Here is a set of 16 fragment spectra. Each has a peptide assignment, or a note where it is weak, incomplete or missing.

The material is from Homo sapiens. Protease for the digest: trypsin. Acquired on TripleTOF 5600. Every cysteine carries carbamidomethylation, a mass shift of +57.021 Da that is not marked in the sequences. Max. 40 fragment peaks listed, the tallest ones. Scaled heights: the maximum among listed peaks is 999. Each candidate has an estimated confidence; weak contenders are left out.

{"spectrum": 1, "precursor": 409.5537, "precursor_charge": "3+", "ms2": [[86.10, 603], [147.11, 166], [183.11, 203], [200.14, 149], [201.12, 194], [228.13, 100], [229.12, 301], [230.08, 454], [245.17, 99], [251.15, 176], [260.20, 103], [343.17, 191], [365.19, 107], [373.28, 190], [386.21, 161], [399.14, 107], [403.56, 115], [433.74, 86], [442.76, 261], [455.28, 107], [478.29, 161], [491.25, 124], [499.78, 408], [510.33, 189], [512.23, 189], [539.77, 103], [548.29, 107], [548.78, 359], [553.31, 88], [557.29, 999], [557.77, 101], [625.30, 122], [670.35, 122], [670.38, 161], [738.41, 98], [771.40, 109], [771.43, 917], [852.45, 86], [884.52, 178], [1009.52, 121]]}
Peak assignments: 147.11 is y1+ | 260.20 is y2+ | 373.28 is y3+ | 510.33 is y4+ | 670.38 is y5+ | 771.43 is y6+ | 386.21 is y6++ | 884.52 is y7+ | 442.76 is y7++ | 499.78 is y8++ | 229.12 is b2+ | 343.17 is b3+ | 557.29 is b5+ | 433.74 is y7-H2O++ | 491.25 is y8-NH3++ | 548.29 is y9-H2O++ | 548.78 is y9-NH3++ | 201.12 is a2+ | 403.56 is precursor-H2O+++ | 230.08 is internal DN | 251.15 is internal HL | 86.10 is immonium L/I
Assignment: LDNLTCHLLK, probability 0.99
Bonds covered: 8 of 9; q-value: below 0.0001; Organism: Homo sapiens

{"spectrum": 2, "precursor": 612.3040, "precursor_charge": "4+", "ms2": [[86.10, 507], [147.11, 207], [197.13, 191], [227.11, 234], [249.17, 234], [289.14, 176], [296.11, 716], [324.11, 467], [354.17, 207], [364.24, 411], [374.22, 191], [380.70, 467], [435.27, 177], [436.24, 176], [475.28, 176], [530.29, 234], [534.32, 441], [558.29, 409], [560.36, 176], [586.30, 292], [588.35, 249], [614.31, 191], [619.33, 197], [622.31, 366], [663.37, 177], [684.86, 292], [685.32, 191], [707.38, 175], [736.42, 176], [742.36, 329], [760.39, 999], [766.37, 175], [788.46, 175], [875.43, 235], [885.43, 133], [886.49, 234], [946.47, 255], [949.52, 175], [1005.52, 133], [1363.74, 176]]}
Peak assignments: 147.11 is y1+ | 534.32 is y4+ | 760.39 is y6+ | 380.70 is y6++ | 875.43 is y7+ | 946.47 is y8+ | 1005.52 is y17++ | 324.11 is b2+ | 586.30 is b9++ | 296.11 is a2+ | 289.14 is internal CK | 364.24 is internal LLH | 86.10 is immonium L/I
Assignment: CYLEELLHILTDADPEVCKK, probability 0.90
Bonds covered: 8 of 19; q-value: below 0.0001; Organism: Homo sapiens

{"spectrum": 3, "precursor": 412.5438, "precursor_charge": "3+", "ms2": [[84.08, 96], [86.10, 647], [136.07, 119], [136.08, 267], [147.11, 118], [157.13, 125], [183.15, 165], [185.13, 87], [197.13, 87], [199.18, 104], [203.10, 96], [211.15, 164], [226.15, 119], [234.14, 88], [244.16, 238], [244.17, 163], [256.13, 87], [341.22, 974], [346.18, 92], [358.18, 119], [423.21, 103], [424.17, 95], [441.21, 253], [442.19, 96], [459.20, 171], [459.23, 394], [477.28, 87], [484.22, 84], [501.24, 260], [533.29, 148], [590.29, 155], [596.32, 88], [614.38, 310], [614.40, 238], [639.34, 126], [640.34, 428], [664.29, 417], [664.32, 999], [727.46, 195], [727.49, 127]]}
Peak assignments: 147.11 is y1+ | 244.16 is y2+ | 341.22 is y3+ | 501.24 is y4+ | 664.32 is y5+ | 203.10 is b2+ | 459.23 is b5+ | 226.15 is y2-H2O+ | 484.22 is y4-NH3+ | 256.13 is b3-H2O+ | 441.21 is b5-H2O+ | 442.19 is b5-NH3+ | 86.10 is immonium L/I | 136.08 is immonium Y
Assignment: TTANAIYCPPK, probability 0.90
Bonds covered: 7 of 10; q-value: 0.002; Organism: Homo sapiens

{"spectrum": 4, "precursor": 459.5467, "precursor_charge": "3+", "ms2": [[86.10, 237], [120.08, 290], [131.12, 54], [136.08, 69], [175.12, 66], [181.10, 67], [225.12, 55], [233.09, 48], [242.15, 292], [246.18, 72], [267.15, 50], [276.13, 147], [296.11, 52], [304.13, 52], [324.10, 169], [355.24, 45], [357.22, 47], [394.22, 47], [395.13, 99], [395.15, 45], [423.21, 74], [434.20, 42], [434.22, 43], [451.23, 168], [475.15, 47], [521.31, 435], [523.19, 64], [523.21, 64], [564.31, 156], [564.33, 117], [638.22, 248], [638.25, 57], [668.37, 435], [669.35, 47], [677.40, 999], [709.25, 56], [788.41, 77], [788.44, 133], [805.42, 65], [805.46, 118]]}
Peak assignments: 246.18 is y2+ | 521.31 is y4+ | 668.37 is y5+ | 324.10 is b2+ | 395.13 is b3+ | 638.22 is b5+ | 709.25 is b6+ | 296.11 is a2+ | 120.08 is immonium F | 136.08 is immonium Y
Assignment: YCAQDAFFQVK, probability 0.99
Bonds covered: 6 of 10; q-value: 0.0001; Organism: Homo sapiens

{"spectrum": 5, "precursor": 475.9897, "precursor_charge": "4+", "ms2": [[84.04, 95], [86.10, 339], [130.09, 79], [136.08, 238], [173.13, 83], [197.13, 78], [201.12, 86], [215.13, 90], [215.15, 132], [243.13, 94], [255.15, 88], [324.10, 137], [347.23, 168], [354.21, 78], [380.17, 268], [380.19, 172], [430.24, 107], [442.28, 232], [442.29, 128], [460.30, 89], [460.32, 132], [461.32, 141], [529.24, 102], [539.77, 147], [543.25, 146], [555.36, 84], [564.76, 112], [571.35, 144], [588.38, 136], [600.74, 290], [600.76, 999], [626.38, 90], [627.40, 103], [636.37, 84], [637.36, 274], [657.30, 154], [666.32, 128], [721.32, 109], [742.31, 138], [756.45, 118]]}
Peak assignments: 347.23 is y3+ | 460.32 is y4+ | 588.38 is y5+ | 380.17 is b6++ | 543.25 is b8++ | 600.76 is b9++ | 657.30 is b10++ | 721.32 is b11++ | 130.09 is y1-NH3+ | 571.35 is y5-NH3+ | 742.31 is b6-NH3+ | 84.04 is immonium E-H2O | 86.10 is immonium L/I | 136.08 is immonium Y
Assignment: SDRREDYYDIQLSIK, probability 0.90
Bonds covered: 6 of 14; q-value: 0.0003; Organism: Homo sapiens

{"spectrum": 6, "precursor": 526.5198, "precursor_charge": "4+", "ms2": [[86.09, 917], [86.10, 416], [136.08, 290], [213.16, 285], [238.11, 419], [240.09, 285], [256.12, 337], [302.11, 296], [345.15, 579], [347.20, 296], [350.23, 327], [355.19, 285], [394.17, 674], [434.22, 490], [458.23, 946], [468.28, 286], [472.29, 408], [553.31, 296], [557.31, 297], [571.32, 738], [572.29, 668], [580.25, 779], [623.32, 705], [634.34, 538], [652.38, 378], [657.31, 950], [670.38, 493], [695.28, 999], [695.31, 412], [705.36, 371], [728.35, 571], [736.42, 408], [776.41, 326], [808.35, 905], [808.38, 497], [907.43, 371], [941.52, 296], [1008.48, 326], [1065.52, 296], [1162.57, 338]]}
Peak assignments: 394.17 is y3+ | 580.25 is y4+ | 695.28 is y5+ | 907.43 is y7+ | 1008.48 is y8+ | 1065.52 is y9+ | 1162.57 is y10+ | 458.23 is b4+ | 670.38 is b6+ | 941.52 is b9+ | 553.31 is b5-H2O+ | 652.38 is b6-H2O+ | 468.28 is internal PGTVL | 86.09 is immonium L/I
Assignment: ISEQIVIGTPGTVLDWCSK, probability 0.99
Bonds covered: 9 of 18; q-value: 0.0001

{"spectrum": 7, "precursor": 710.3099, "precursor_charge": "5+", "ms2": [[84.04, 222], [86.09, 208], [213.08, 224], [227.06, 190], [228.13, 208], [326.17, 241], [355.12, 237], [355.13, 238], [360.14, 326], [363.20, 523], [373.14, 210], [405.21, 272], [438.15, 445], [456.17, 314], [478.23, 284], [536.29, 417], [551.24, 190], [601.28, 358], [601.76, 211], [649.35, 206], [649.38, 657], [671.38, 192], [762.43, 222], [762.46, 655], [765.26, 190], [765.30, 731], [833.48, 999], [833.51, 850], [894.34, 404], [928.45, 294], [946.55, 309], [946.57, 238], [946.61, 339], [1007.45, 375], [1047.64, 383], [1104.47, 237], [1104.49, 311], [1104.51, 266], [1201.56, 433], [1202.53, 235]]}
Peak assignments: 363.20 is y3+ | 478.23 is y4+ | 765.30 is y7+ | 894.34 is y8+ | 1104.49 is y10+ | 601.28 is y11++ | 1202.53 is y23-H2O++ | 1007.45 is b10-H2O+ | 360.14 is internal TEE | 86.09 is immonium L/I
Assignment: LGLGIDEDDPTADDTSAAVTEEMPPLEGDDDTSR, probability 0.60

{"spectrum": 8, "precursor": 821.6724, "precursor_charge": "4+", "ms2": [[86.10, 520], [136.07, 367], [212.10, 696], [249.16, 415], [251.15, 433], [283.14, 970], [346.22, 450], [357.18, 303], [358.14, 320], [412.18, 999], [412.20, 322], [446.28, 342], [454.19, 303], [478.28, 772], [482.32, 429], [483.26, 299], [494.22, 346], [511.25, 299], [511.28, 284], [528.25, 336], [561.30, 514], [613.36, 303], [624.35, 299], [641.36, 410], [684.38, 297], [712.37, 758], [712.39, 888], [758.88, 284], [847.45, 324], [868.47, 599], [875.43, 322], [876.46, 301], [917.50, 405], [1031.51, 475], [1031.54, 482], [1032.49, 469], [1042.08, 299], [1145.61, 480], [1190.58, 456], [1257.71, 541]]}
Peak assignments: 446.28 is y3+ | 561.30 is y4+ | 1031.51 is y8+ | 251.15 is b2+ | 478.28 is b4+ | 712.37 is b6+ | 875.43 is b7+ | 758.88 is b13++ | 346.22 is b3-H2O+ | 684.38 is a6+ | 847.45 is a7+ | 358.14 is internal NNE | 412.18 is internal PNAE | 511.25 is internal PNAEV | 86.10 is immonium L/I
Assignment: HLLNYAYNSNINVPNAEVLLNNEIDWLK, probability 0.90
Bonds covered: 8 of 27; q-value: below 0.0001; Organism: Homo sapiens

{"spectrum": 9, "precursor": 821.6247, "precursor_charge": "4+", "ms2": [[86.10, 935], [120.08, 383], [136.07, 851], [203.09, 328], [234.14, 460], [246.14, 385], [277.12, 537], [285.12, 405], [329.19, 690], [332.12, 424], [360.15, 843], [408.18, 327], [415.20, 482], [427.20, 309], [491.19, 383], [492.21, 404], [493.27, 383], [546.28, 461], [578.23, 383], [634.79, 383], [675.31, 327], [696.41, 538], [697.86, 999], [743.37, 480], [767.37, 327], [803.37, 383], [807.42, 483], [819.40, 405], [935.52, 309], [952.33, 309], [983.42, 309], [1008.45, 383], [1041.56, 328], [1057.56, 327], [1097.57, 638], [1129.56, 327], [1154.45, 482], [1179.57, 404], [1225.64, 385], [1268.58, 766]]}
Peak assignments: 234.14 is y2+ | 1097.57 is y9+ | 1225.64 is y10+ | 203.09 is b2+ | 1154.45 is b10+ | 493.27 is y4-NH3+ | 807.42 is y7-NH3+ | 578.23 is internal PFDMS | 86.10 is immonium L/I | 120.08 is immonium F | 136.07 is immonium Y
Assignment: AMFESQSEDELTPFDMSIQCIQSVYISK, probability 0.60

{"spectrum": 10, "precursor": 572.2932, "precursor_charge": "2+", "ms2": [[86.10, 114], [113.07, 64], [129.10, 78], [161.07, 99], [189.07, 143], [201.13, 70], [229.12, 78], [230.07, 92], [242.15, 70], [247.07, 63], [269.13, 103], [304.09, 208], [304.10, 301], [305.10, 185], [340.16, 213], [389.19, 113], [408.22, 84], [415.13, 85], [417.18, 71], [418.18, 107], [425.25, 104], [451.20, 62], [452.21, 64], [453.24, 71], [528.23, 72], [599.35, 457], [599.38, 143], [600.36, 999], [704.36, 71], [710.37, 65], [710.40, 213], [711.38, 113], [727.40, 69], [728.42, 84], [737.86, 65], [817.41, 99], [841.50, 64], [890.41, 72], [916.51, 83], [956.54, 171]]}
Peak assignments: 599.35 is y6+ | 727.40 is y7+ | 189.07 is b2+ | 417.18 is b4+ | 129.10 is y1-H2O+ | 710.37 is y7-NH3+ | 161.07 is a2+ | 86.10 is immonium L/I
Assignment: GMDLQPGNALK, probability 0.90
Bonds covered: 3 of 10; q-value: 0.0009; Organism: Homo sapiens

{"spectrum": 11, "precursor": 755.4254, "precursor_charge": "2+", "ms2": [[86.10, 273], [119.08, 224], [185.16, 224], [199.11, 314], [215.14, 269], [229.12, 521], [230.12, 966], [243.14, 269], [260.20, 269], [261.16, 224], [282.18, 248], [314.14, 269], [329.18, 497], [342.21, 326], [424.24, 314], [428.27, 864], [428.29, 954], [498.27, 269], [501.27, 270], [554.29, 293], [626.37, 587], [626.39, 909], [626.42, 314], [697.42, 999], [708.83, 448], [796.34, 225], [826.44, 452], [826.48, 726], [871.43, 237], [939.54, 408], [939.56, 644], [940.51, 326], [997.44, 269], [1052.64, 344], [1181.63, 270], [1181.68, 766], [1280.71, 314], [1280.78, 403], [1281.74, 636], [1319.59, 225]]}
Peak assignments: 260.20 is y2+ | 428.29 is y4+ | 626.39 is y6+ | 697.42 is y7+ | 826.48 is y8+ | 939.56 is y9+ | 1052.64 is y10+ | 1181.68 is y11+ | 230.12 is b2+ | 329.18 is b3+ | 554.29 is b5-NH3+ | 215.14 is internal EL-CO | 229.12 is internal VE | 243.14 is internal EL | 86.10 is immonium L/I
Assignment: TQVELLEAPTPALK, probability 0.99
Bonds covered: 9 of 13; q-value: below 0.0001; Organism: Homo sapiens

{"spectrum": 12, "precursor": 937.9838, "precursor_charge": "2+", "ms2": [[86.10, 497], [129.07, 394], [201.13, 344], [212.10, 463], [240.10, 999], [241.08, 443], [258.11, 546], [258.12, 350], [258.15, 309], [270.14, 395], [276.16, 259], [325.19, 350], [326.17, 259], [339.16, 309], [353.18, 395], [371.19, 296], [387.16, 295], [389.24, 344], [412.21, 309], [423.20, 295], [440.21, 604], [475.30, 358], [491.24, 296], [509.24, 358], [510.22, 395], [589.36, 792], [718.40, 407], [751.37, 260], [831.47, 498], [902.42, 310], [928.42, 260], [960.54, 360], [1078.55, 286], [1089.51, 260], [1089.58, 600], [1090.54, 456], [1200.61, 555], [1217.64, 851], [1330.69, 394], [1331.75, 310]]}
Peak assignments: 276.16 is y2+ | 389.24 is y3+ | 589.36 is y5+ | 718.40 is y6+ | 831.47 is y7+ | 1089.58 is y9+ | 1217.64 is y10+ | 1330.69 is y11+ | 258.11 is b2+ | 371.19 is b3+ | 1200.61 is y10-NH3+ | 240.10 is b2-H2O+ | 241.08 is b2-NH3+ | 353.18 is b3-H2O+ | 440.21 is b4-H2O+ | 201.13 is internal LS | 86.10 is immonium L/I
Assignment: EQLSSLQEELESLLEK, probability 0.99
Bonds covered: 10 of 15; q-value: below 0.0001; Organism: Homo sapiens

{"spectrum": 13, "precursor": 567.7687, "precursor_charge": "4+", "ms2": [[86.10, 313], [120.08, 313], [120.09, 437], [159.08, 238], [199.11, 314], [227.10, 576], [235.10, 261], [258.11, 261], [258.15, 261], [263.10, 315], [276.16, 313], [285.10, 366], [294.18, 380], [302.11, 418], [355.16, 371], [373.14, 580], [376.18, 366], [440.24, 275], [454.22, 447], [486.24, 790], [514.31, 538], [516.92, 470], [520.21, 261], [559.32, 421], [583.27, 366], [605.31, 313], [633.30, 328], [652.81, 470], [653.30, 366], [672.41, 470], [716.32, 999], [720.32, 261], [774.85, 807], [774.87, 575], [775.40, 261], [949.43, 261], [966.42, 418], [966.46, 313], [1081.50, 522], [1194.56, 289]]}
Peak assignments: 294.18 is y2+ | 454.22 is y3+ | 716.32 is y5+ | 966.46 is y7+ | 1081.50 is y8+ | 1194.56 is y9+ | 774.87 is y12++ | 516.92 is y12+++ | 949.43 is y15++ | 486.24 is b4+ | 633.30 is b5+ | 652.81 is y10-H2O++ | 653.30 is y10-NH3++ | 605.31 is a5+ | 355.16 is internal PEQ | 86.10 is immonium L/I
Assignment: LAWDFSPEQLDHLFDCFK, probability 0.90
Bonds covered: 10 of 17; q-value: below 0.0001; Organism: Homo sapiens

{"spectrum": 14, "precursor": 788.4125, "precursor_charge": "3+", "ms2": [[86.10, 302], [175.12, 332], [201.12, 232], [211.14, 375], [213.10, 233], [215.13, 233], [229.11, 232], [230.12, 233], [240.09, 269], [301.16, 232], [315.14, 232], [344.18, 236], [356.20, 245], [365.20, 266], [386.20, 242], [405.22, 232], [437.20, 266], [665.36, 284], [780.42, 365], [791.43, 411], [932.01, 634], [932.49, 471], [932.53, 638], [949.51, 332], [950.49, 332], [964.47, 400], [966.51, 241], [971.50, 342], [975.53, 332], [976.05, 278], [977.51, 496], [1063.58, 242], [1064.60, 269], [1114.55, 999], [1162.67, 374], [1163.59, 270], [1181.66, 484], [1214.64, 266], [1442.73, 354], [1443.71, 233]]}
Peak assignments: 175.12 is y1+ | 791.43 is y6+ | 977.51 is y7+ | 1114.55 is y8+ | 1442.73 is y11+ | 932.01 is y15++ | 975.53 is y16++ | 966.51 is y16-H2O++ | 964.47 is b18-NH3++ | 86.10 is immonium L/I
Assignment: EGAGVSPPLITQVHWCVLPFR, probability 0.90
Bonds covered: 7 of 20; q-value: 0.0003; Organism: Homo sapiens

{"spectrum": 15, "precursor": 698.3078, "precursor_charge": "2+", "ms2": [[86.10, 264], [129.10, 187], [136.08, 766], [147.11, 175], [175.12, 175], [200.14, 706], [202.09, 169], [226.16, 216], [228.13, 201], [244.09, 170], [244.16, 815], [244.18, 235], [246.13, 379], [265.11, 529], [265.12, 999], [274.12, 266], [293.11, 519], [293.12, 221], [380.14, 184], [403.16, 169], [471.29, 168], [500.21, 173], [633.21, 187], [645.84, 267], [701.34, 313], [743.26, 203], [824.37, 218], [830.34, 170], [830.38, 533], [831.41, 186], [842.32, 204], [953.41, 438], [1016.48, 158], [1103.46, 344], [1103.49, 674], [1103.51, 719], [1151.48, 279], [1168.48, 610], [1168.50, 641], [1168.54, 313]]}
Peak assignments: 147.11 is y1+ | 244.16 is y2+ | 471.29 is y4+ | 701.34 is y6+ | 830.38 is y7+ | 1016.48 is y8+ | 1103.49 is y9+ | 293.11 is b2+ | 380.14 is b3+ | 129.10 is y1-H2O+ | 265.11 is a2+ | 403.16 is internal ESW | 136.08 is immonium Y
Assignment: YESWEDDQVPK, probability 0.99
Bonds covered: 7 of 10; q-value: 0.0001; Organism: Homo sapiens

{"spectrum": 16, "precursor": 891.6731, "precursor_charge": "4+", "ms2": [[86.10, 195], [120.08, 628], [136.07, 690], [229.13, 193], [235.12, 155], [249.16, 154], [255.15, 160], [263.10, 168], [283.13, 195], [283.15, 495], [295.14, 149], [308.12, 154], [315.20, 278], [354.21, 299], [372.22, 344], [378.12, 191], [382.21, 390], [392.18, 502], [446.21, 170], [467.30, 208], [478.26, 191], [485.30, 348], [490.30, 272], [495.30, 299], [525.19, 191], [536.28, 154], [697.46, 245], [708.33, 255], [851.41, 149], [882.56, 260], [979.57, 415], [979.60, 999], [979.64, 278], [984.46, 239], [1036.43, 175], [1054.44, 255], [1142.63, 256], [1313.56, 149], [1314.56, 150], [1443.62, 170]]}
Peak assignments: 315.20 is y3+ | 372.22 is y4+ | 697.46 is y7+ | 490.30 is y10++ | 392.18 is b3+ | 984.46 is b8+ | 354.21 is y4-H2O+ | 249.16 is a2+ | 263.10 is internal FD | 308.12 is internal SYG | 382.21 is internal PGQV | 495.30 is internal PGQVL | 86.10 is immonium L/I | 120.08 is immonium F | 136.07 is immonium Y
Assignment: LYDVCPHVSDSGLFFDDSYGFYPGQVLIGPAK, probability 0.60